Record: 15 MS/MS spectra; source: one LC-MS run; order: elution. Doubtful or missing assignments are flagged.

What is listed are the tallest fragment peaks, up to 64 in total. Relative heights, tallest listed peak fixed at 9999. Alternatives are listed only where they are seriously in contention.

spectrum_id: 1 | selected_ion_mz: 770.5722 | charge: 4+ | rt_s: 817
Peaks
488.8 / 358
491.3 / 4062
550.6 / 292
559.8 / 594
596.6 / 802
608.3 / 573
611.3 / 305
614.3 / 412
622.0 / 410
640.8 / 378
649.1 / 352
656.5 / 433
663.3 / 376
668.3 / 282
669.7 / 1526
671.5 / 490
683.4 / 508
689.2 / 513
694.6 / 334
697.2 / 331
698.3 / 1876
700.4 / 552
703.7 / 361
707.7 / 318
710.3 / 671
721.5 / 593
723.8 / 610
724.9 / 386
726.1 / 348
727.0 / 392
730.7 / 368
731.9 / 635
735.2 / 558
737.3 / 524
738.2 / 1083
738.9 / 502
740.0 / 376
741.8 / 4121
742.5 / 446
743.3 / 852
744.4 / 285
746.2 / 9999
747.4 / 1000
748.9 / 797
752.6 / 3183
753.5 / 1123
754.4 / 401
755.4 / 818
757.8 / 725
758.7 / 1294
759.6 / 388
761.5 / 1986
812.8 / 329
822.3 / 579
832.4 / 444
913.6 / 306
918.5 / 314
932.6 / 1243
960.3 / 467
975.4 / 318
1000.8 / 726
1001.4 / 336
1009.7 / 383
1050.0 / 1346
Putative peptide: (tmt)-DRDYSDHPSGGS(ph)YRDSYESYGNSR
Match probability: 55%
Close rivals: (tmt)-DRDYSDHPS(ph)GGSYRDSYESYGNSR (prob. 20%); (tmt)-DRDYSDHPSGGSYRDS(ph)YESYGNSR (prob. 15%)
The doubt is over which residue is modified.
Peak identities (best match):
746.2 p-H3PO4++++
491.3 b6++
1050.0 y18++
932.6 y17-H3PO4++ or y16++
743.3 b12-H3PO4++
683.4 y6
975.4 y8

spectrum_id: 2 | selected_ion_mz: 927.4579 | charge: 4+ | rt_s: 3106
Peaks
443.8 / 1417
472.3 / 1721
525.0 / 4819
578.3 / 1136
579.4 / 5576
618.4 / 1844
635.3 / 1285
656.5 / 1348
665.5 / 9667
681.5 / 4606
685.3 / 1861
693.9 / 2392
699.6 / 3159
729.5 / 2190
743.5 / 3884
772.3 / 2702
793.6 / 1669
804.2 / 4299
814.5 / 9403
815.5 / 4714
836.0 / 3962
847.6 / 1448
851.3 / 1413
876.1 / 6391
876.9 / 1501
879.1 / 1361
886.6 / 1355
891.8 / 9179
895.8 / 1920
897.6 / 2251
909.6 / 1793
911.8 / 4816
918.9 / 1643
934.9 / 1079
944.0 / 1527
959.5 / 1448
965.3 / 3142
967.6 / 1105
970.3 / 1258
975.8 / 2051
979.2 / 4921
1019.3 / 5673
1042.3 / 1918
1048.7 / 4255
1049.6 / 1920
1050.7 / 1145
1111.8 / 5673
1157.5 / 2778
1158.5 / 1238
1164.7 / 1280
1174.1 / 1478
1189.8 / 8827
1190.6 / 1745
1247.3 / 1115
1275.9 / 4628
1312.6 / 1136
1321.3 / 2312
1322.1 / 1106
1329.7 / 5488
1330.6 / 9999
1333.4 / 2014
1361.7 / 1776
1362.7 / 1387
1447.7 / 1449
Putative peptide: (tmt)-GSGFGHNGVDGN(deam)GVGQSQAGSGSTPSEPHPVLEK(tmt)
Match probability: 90%
Close rivals: -
Peak identities:
665.5 b12++
814.5 y5
1189.8 y22++
876.1 y15++
1019.3 y18++
1111.8 y20++
579.4 b10++
1329.7 b12 or b27++
979.2 b19++ or y28+++
525.0 y7++
815.5 y5 M+1
1275.9 y24++
681.5 y10++
804.2 y13++
1048.7 y7
836.0 b16++
743.5 b14++
965.3 b29+++
1157.5 b10
772.3 b6
693.9 b13++
975.8 y17++
1333.4 y25++
1049.6 y7 M+1
618.4 y3
1361.7 y10
472.3 b8++
793.6 y22+++
847.6 y14++
443.8 b7++
1362.7 y10 M+1
635.3 b5
1164.7 b24-H2O++
1158.5 b10 M+1
578.3 b4
1312.6 b12-NH3
1247.3 y23++

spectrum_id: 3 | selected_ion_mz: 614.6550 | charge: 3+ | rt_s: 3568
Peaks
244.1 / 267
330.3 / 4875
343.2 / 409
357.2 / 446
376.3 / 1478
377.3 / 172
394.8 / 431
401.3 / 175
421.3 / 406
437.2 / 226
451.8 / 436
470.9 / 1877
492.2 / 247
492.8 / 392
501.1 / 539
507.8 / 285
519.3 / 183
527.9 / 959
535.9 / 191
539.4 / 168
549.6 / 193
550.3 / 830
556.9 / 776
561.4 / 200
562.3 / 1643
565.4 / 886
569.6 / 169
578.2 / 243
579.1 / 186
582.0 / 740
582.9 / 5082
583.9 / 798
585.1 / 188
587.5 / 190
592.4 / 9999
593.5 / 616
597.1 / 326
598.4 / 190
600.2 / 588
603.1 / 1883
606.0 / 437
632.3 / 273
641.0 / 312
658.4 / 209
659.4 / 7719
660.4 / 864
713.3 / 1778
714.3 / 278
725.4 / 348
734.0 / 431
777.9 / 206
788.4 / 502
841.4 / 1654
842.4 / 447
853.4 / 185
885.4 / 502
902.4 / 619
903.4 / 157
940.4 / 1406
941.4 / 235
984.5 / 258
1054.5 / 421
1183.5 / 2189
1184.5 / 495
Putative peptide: HGNQYIQVNEPWK(tmt)
Match probability: 99%
Close rivals: -
Peak identities:
592.4 b10++
659.4 y3
330.3 y3++
1183.5 b10
470.9 b8++
713.3 b6
841.4 b7
562.3 y2
376.3 y1
940.4 b8
527.9 b9++
565.4 y7++
660.4 y3 M+1
902.4 y5
600.2 b5
788.4 y4
885.4 y5-NH3
1184.5 b10 M+1
842.4 b7 M+1
357.2 b6++
451.8 y5++
734.0 b12++
394.8 y4++
1054.5 b9
421.3 b7++
641.0 b11++
714.3 b6 M+1
984.5 y6-NH3
941.4 b8 M+1
437.2 b4
377.3 y1 M+1
903.4 y5 M+1

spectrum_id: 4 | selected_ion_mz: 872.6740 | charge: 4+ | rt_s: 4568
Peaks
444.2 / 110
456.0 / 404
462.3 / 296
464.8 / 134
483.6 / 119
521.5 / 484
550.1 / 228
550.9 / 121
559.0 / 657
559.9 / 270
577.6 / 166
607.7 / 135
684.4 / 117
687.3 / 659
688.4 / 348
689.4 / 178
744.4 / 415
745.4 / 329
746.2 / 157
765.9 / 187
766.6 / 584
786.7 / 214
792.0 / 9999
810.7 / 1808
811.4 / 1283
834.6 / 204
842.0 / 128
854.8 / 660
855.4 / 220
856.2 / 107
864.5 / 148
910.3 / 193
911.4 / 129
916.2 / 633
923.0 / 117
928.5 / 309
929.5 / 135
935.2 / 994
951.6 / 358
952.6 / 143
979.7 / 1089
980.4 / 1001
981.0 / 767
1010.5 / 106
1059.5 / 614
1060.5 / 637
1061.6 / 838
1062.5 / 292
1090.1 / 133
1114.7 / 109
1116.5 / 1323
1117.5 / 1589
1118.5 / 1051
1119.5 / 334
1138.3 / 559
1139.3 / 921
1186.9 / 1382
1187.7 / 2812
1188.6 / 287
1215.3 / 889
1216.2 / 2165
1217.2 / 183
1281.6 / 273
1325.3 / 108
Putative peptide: no peptide assigned

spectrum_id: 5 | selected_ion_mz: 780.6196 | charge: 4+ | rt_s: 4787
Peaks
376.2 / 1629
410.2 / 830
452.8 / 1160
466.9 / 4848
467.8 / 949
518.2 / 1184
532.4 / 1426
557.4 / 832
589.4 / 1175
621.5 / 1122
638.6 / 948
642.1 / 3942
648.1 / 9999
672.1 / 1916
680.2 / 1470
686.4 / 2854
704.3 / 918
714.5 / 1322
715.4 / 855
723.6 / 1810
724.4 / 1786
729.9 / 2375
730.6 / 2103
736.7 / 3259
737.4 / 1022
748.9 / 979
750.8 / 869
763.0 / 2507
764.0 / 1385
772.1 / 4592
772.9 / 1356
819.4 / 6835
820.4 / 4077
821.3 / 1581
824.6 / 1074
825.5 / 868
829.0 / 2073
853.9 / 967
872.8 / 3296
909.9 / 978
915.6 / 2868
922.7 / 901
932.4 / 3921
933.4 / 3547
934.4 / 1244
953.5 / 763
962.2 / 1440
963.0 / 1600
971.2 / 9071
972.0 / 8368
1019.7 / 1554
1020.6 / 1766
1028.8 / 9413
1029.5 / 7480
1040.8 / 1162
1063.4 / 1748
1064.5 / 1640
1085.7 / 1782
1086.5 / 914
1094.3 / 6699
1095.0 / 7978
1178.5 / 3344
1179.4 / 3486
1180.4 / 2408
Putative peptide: (tmt)-GC(cam)AADDIMDPTSLAETQEDHNGGQK(tmt) selected as M+1
Match probability: 90%
Close rivals: -
Peak identities:
648.1 y16+++
1028.8 y17++
971.2 y16++
819.4 b6
1094.3 y18++
772.1 y12++
820.4 b6 M+1
932.4 b7
1178.5 b9
736.7 y11++
686.4 b5-H2O or y17+++
729.9 y18+++
672.1 y10++
1063.4 b8
376.2 y1
518.2 b3
589.4 b4
621.5 y9++
824.6 b14++
704.3 b5
922.7 y15++
557.4 y8++

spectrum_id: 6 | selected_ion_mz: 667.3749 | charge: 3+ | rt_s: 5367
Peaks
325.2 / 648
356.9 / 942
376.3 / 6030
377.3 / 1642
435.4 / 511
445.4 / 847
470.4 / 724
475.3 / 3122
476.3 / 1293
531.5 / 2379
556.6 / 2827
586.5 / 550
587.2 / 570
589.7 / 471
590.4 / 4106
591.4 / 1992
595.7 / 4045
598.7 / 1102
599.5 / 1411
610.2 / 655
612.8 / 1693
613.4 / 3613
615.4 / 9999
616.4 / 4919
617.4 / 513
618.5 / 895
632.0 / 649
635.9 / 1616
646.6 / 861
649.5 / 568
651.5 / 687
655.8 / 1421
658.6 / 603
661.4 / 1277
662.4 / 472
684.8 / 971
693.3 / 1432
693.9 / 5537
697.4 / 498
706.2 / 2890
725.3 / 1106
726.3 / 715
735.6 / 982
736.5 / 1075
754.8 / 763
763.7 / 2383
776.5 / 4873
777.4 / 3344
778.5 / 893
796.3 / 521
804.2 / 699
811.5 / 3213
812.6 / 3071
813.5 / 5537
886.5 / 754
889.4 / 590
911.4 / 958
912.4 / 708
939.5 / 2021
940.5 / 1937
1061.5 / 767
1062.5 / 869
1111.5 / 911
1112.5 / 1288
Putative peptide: (tmt)-TNGLPVQN(deam)GIDADVK(tmt)
Match probability: 95%
Close rivals: -
Peak identities:
615.4 b4
376.3 y1
616.4 b4 M+1
776.5 y5
590.4 y3
595.7 y9++
811.5 b6
475.3 y2
706.2 b12++
556.6 b9++
763.7 b13++
531.5 y8++
939.5 b7
591.4 y3 M+1
612.8 b10++
377.3 y1 M+1
635.9 y10-H2O++
693.3 y11++
476.3 y2 M+1
661.4 y4
356.9 b5++
1111.5 b9
445.4 y6++ or b2
1061.5 y8
470.4 b7++
889.4 y6
586.5 y9-H2O++
662.4 y4 M+1

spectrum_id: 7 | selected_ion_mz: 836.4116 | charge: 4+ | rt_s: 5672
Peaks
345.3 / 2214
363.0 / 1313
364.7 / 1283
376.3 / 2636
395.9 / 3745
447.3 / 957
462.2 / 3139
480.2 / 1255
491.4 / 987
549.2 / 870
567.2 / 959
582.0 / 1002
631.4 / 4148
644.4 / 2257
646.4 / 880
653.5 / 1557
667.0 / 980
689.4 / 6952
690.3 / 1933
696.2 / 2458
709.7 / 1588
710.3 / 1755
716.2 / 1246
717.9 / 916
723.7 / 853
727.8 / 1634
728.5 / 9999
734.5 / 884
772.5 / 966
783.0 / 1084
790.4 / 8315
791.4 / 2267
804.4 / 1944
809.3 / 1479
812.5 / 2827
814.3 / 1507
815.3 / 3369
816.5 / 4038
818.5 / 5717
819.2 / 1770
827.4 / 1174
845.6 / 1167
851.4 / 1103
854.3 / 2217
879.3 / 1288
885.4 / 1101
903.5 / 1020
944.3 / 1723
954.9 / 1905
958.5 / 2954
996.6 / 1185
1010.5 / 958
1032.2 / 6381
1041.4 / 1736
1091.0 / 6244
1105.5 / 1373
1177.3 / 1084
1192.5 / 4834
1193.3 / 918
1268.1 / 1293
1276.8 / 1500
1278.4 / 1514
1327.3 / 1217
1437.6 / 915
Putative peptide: (tmt)-IC(cam)EEETGSTSIQAADSTAVN(deam)GSITPTDK(tmt) selected as M+1
Match probability: 85%
Close rivals: none of these (prob. 15%)
Peak identities:
790.4 y5
689.4 y4
1032.2 b18-H2O++
1091.0 b19++
818.5 y14++
631.4 y10++
395.9 y5++
376.3 y1
791.4 y5 M+1
854.3 y15++ or b14++
345.3 y4++
690.3 y4 M+1
954.9 b16++
1041.4 b18++
1276.8 b23++
1327.3 b24++
996.6 b17-H2O++
885.4 y6-H2O
903.5 y6
582.0 y9++
491.4 y2
667.0 y11++
772.5 y5-H2O
1010.5 y18++

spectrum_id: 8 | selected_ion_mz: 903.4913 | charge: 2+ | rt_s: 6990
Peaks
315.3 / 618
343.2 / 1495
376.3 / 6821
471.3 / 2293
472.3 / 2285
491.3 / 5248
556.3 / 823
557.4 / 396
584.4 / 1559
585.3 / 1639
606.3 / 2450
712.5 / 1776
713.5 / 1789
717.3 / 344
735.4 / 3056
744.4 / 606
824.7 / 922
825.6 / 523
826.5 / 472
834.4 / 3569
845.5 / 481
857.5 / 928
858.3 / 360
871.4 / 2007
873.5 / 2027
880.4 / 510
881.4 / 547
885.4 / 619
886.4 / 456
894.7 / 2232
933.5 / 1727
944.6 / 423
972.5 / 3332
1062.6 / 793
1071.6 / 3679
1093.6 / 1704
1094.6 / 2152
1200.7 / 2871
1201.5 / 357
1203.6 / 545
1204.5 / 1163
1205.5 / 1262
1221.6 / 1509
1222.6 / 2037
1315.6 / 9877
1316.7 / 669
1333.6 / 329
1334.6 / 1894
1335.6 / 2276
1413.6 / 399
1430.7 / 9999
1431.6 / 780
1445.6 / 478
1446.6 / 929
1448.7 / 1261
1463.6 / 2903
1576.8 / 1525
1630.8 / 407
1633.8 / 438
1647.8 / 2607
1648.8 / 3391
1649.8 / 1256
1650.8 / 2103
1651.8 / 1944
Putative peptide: (tmt)-LQ(deam)IQC(cam)VVEDDK(tmt)
Match probability: 70%
Close rivals: (tmt)-LQIQ(deam)C(cam)VVEDDK(tmt) (prob. 25%)
The doubt is over which residue is modified.
Peak identities (best match):
1430.7 b10
1315.6 b9
376.3 y1
491.3 y2
1071.6 b7
834.4 y5
972.5 b6
735.4 y4
1463.6 y10
1200.7 b8
606.3 y3
472.3 b2
894.7 p-H2O++
873.5 b5
1334.6 y9
713.5 b4
933.5 y6
1093.6 y7
585.3 b3
1221.6 y8
343.2 b1
1204.5 y8-NH3
1446.6 y10-NH3
1431.6 b10 M+1
315.3 a1
1203.6 y8-H2O
845.5 a5
1445.6 y10-H2O
944.6 a6
1413.6 b10-NH3
1201.5 b8 M+1
717.3 y4-H2O

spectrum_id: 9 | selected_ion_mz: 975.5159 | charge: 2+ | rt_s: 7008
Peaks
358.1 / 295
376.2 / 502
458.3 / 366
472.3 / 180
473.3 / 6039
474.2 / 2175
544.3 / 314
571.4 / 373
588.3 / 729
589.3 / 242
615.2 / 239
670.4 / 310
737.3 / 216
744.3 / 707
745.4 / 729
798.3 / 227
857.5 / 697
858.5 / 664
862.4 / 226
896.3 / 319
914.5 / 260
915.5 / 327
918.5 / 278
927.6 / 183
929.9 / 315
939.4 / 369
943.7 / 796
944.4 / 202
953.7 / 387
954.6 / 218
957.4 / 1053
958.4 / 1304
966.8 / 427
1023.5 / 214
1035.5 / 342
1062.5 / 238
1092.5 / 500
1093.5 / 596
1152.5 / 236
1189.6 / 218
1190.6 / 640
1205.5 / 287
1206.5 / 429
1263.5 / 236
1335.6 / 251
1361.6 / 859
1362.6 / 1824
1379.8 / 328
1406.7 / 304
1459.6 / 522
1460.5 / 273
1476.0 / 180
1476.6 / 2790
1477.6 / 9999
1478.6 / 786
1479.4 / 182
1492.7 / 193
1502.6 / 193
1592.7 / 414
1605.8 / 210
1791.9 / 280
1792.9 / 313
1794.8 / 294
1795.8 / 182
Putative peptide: (tmt)-QWAEIGFQGDDPK(tmt) selected as M+1
Match probability: 95%
Close rivals: (tmt)-QWAEIGFQ(deam)GDDPK(tmt) (prob. 5%)
The extra dalton could be deamidation or an isotope peak.
Peak identities (best match):
473.3 y2
1476.6 b11
474.2 y2 M+1
1361.6 b10
588.3 y3
744.3 b4
857.5 b5
1459.6 b11-NH3
376.2 y1
1092.5 y8
1035.5 y7
544.3 b2
1205.5 y9
1460.5 b11-NH3 M+1
914.5 b6
589.3 y3 M+1
615.2 b3
1189.6 b8

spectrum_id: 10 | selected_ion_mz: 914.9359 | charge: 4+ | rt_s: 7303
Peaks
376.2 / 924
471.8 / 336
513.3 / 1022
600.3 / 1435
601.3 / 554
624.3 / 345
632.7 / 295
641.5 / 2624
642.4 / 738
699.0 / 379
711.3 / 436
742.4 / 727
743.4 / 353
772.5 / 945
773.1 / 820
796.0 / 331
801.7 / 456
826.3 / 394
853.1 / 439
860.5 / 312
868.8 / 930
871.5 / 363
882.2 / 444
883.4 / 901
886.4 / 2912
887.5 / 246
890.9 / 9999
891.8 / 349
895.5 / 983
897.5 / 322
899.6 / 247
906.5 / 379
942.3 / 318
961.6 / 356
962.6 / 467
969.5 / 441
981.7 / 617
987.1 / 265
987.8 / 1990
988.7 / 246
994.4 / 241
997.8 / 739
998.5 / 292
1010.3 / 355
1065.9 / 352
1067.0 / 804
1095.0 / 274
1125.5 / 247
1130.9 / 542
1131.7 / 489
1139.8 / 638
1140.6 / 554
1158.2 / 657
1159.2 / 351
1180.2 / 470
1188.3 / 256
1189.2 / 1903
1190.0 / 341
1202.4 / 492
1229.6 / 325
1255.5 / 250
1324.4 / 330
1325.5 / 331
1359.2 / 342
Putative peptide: (tmt)-TEAS(ph)PESMLSPSHGSNPIEDPLEAETQHK(tmt)
Match probability: 80%
Close rivals: (tmt)-TEASPES(ph)MLSPSHGSNPIEDPLEAETQHK(tmt) (prob. 10%)
The doubt is over which residue is modified.
Peak identities (best match):
890.9 p-H3PO4++++
641.5 y3 or y9++
600.3 b4-H3PO4
513.3 y2
895.5 b15-H2O++
772.5 y19+++
868.8 y13++
376.2 y1
1067.0 b18++
742.4 y4
1158.2 y19++
1139.8 b20-H3PO4++
601.3 b4-H3PO4 M+1
871.5 y5
743.4 y4 M+1
624.3 y3-NH3
942.3 y6
1188.3 b21-H3PO4++
1255.5 b9

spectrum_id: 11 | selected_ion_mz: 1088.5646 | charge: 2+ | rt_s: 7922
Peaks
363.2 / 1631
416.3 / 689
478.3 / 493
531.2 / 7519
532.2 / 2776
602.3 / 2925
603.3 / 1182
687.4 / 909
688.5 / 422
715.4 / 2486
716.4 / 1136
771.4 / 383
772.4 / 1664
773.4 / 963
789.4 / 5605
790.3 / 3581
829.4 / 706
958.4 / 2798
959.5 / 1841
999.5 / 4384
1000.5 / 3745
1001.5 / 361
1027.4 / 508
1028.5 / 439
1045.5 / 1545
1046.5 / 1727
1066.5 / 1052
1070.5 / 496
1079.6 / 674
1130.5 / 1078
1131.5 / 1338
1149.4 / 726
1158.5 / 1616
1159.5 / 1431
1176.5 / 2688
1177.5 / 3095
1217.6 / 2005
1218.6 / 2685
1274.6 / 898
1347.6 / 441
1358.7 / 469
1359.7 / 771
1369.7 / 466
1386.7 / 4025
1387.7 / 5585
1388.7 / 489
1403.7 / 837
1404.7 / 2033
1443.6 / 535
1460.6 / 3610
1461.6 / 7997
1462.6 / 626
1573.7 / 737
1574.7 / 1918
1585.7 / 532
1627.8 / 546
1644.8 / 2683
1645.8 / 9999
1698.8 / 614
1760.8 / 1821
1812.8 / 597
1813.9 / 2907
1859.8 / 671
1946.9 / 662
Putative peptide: (tmt)-SVDAIGGESMPIPTIDTSR selected as M+1
Match probability: 99%
Close rivals: -
Peak identities:
531.2 b3
789.4 y7
999.5 y9
1386.7 b12
1460.6 y14
790.3 y7 M+1
602.3 b4
958.4 b8
532.2 b3 M+1
1176.5 b10
1644.8 y16
715.4 b5
1217.6 y11
959.5 b8 M+1
772.4 b6
363.2 y3
1158.5 b10-H2O
1045.5 b9
1159.5 b10-H2O M+1
603.3 b4 M+1
716.4 b5 M+1
1130.5 y10
773.4 b6 M+1
687.4 a5
1403.7 y13
1573.7 y15
829.4 b7
416.3 b2
1812.8 b16
1627.8 y16-NH3
1443.6 y14-NH3
1027.4 b9-H2O
478.3 y4
1358.7 a12
1369.7 b12-NH3
771.4 y7-H2O

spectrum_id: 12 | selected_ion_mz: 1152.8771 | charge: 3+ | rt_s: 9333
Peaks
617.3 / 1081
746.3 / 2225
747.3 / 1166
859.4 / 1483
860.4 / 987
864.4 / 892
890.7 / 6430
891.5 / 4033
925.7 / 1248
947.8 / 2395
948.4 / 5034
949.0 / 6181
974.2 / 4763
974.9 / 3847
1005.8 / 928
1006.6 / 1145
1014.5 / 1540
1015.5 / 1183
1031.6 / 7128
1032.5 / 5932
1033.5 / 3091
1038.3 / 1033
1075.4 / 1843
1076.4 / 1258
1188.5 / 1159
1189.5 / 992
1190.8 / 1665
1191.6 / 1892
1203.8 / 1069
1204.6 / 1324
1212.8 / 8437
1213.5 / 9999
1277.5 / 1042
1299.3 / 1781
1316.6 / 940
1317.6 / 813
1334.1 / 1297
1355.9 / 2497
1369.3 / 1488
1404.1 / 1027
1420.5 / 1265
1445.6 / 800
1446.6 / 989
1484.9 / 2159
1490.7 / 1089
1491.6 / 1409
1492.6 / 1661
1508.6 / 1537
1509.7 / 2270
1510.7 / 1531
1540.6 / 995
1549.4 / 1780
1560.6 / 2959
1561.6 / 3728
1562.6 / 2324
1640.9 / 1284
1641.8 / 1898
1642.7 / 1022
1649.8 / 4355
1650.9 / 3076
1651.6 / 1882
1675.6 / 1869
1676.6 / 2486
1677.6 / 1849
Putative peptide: (tmt)-EEEEISELQEDDRDQFSDQ(deam)LASVGMLGR selected as M+1
Match probability: 45%
Close rivals: (tmt)-EEEEISELQEDDRDQ(deam)FSDQLASVGMLGR selected as M+1 (prob. 40%); none of these (prob. 15%)
Peak identities (best match):
1212.8 b18++
890.7 y16++
948.4 y17++
974.2 b14++
1560.6 b11
1355.9 y24++
1509.7 y14
746.3 b4
1484.9 y26++
1675.6 b12
1075.4 b7
1299.3 y23++
1549.4 y27++
1014.5 y10-H2O
1510.7 y14 M+1
1369.3 b21++
859.4 b5
1420.5 y25++
1076.4 b7 M+1
1015.5 y10-H2O M+1
747.3 b4 M+1
1188.5 b8
1490.7 b24++
617.3 b3
1277.5 b19++
1038.3 b15++
1189.5 b8 M+1
860.4 b5 M+1
1316.6 b9
1317.6 b9 M+1
1445.6 b10

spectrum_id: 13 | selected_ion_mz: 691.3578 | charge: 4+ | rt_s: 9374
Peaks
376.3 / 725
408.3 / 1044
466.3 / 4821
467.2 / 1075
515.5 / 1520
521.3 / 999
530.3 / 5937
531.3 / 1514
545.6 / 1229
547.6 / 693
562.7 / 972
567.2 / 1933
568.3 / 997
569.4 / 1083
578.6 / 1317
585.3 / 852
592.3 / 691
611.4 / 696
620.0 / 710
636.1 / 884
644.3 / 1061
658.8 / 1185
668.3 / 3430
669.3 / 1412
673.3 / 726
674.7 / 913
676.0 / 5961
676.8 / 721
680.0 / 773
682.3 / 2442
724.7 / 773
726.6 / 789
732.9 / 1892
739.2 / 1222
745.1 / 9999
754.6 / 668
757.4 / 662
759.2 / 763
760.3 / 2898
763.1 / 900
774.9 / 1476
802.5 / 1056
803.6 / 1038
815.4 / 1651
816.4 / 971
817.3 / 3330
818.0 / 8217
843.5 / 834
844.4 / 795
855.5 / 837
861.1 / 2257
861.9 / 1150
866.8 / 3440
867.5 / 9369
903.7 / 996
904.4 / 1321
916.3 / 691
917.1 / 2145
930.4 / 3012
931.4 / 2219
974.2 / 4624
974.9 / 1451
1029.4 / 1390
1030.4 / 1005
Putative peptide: (tmt)-QGDPNYHPVLPWVVDFTTPHGR selected as M+1
Match probability: 99%
Close rivals: -
Peak identities:
745.1 y19+++
676.0 b10++
530.3 b3
466.3 y4
974.2 b15++
866.8 b13++
668.3 y6
817.3 b12++
930.4 y8
861.1 y15++
931.4 y8 M+1
567.2 y5
815.4 y7
515.5 y9++
531.3 b3 M+1
669.3 y6 M+1
1029.4 y9
904.4 b6
467.2 y4 M+1
408.3 y7++
1030.4 y9 M+1
521.3 b7++
816.4 y7 M+1
763.1 y13++
916.3 b14++

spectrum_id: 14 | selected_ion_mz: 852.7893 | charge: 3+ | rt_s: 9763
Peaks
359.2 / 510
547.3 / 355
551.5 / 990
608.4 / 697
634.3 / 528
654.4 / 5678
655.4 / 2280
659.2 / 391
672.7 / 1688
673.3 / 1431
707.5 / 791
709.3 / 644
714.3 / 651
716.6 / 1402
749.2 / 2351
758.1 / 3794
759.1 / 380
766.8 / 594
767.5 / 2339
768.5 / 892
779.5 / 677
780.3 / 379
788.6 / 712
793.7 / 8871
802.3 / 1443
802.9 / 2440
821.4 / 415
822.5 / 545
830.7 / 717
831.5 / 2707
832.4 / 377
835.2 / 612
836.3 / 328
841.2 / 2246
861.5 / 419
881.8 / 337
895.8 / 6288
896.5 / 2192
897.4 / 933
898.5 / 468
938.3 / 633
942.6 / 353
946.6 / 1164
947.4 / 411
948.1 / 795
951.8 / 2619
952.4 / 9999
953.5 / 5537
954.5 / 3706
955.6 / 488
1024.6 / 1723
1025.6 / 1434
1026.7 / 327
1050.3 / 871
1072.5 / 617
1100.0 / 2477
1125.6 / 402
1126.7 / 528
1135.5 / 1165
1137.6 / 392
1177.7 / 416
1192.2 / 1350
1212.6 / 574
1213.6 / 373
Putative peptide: (tmt)-SHELSDFGLESTAGEIPVVAIR
Match probability: 99%
Close rivals: -
Peak identities:
952.4 b16++
895.8 b15++
654.4 y6
1100.0 b19++
767.5 y7
655.4 y6 M+1
896.5 y8
1024.6 y10
672.7 b10++
802.3 b13++
1025.6 y10 M+1
716.6 b11++
1135.5 b20++
897.4 y8 M+1
768.5 y7 M+1
1050.3 b18++
608.4 b9++
766.8 b12++
1212.6 y12
359.2 y3
1125.6 y11
1213.6 y12 M+1

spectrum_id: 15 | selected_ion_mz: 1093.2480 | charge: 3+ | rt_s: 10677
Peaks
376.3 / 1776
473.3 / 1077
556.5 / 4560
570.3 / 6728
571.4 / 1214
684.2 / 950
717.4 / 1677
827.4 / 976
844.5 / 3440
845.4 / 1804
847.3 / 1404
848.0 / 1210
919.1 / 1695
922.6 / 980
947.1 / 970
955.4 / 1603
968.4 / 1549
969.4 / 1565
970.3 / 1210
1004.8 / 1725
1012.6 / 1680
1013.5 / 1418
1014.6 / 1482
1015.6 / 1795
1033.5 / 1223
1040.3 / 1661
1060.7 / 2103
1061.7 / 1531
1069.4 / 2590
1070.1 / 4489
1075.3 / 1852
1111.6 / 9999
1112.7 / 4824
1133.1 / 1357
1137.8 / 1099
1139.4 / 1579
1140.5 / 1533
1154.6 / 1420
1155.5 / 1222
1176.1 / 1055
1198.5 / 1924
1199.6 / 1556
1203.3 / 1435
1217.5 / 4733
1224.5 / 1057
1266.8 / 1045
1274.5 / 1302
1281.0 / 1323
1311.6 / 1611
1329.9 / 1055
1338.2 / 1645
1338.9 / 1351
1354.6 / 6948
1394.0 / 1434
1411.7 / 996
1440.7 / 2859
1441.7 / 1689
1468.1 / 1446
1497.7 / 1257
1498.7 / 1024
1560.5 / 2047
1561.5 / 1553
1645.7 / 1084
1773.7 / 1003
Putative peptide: (tmt)-LMQQNPAGELEGFQAQGHPPSLFPPK(tmt) selected as M+1
Match probability: 65%
Close rivals: (tmt)-LMQQN(deam)PAGELEGFQAQGHPPSLFPPK(tmt) (prob. 25%)
The extra dalton could be deamidation or an isotope peak.
Peak identities (best match):
1111.6 y8
1354.6 b23++
570.3 y3
1112.7 y8 M+1
1217.5 y21++
556.5 y8++
844.5 b5
1440.7 b11
1069.4 b8
1198.5 b9
845.4 b5 M+1
376.3 y1
919.1 y15++
1441.7 b11 M+1
1012.6 b7
717.4 y4
1040.3 y17++
1338.2 y23++
1311.6 b10
1199.6 b9 M+1
1014.6 y7
1468.1 y25++
1133.1 y19++
1281.0 b22++
1274.5 y22++
1497.7 b12
571.4 y3 M+1
473.3 y2
1224.5 b21++
1498.7 b12 M+1
922.6 b15++
827.4 b5-NH3

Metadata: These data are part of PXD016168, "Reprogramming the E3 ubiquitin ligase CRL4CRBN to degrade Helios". The biological source of the sample is Homo sapiens. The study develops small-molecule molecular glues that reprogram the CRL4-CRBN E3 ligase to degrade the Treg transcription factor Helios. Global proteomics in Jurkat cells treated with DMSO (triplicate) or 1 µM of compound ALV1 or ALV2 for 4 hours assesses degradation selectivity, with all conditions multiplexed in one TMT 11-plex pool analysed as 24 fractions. Conditions of this sample: run type: fraction series; strain: Jurkat; material: cells; health: T-cell acute lymphoblastic leukemia cell line; time: 4 hours; tmt channels: vehicle (DMSO) x3, ALV1 1 µM, ALV2 1 µM; fraction: 4. Protease for the digest: trypsin. Mass spectrometer Orbitrap Fusion Lumos, fragmentation CID. Expect fragment mass errors of up to 0.5 m/z.